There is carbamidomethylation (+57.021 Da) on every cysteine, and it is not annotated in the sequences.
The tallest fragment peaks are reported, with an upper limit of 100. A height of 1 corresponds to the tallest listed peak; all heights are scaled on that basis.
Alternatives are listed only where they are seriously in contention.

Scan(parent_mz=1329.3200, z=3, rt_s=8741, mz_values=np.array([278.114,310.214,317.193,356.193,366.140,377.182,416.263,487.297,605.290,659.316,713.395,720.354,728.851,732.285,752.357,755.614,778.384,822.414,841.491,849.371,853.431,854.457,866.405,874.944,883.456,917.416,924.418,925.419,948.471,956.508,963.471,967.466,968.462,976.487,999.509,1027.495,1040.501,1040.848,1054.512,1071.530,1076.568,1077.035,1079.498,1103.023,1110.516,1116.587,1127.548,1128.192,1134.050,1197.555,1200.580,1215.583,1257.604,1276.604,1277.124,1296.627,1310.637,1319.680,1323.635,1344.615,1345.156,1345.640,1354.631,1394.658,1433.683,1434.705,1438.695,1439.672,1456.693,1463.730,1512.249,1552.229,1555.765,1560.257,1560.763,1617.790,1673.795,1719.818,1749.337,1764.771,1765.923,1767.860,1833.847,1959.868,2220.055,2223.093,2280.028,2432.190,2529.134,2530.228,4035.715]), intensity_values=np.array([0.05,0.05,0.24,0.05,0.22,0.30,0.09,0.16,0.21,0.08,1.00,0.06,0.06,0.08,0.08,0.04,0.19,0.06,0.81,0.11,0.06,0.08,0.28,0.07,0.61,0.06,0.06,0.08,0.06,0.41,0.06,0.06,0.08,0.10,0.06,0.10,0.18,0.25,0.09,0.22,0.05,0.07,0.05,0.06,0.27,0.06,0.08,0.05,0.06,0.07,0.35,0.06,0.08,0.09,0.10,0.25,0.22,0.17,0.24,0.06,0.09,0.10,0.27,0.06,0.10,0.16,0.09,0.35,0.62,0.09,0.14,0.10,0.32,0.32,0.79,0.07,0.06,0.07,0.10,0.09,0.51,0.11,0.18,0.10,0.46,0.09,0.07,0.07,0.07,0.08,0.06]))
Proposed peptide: VYNLDFNPPHVHGIDDVTGEPLVQQEDDKPEAVAAR with an M+1 precursor
Match probability: 90%
Bonds covered: 22 of 35; Protein: Adenylate kinase 4, mitochondrial (AK4, P27144); Measured neutral mass: 3984.938 Da (M+1 peak)
Fragment annotation:
| m/z | ion |
|---|---|
| 278.114 | YN internal |
| 310.214 | PLV internal |
| 317.193 | y3 |
| 356.193 | VQQ internal |
| 377.182 | b3 |
| 416.263 | y4 |
| 487.297 | y5 |
| 605.290 | b5 |
| 713.395 | y7 |
| 720.354 | y13-NH3 2+ |
| 728.851 | y13 2+ |
| 752.357 | b6 |
| 778.384 | y14 2+ |
| 841.491 | y8 |
| 849.371 | b7-NH3 |
| 866.405 | b7 |
| 874.944 | y16-NH3 2+ |
| 883.456 | y16 2+ |
| 917.416 | b16 2+ |
| 956.508 | y9 |
| 963.471 | b8 |
| 967.466 | y18-H2O 2+ |
| 976.487 | y18 2+ |
| 1054.512 | y10-NH3 |
| 1071.530 | y10 |
| 1076.568 | y20 2+ |
| 1110.516 | b20 2+ |
| 1134.050 | y21 2+ |
| 1197.555 | b10 |
| 1200.580 | y11 |
| 1215.583 | b22 2+ |
| 1276.604 | y24 2+ |
| 1296.627 | b11 |
| 1310.637 | y12-H2O |
| 1345.156 | y25 2+ |
| 1433.683 | b12 |
| 1438.695 | y13-H2O |
| 1439.672 | y13-NH3 |
| 1456.693 | y13 |
| 1555.765 | y14 |
| 1560.257 | y29 2+ |
| 1560.763 | y29 2+ isotope |
| 1765.923 | y16 |
| 1833.847 | b16 |
| 2220.055 | b20 |

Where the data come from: Sample source (organism): Homo sapiens. Digest: trypsin. Frag. method: HCD.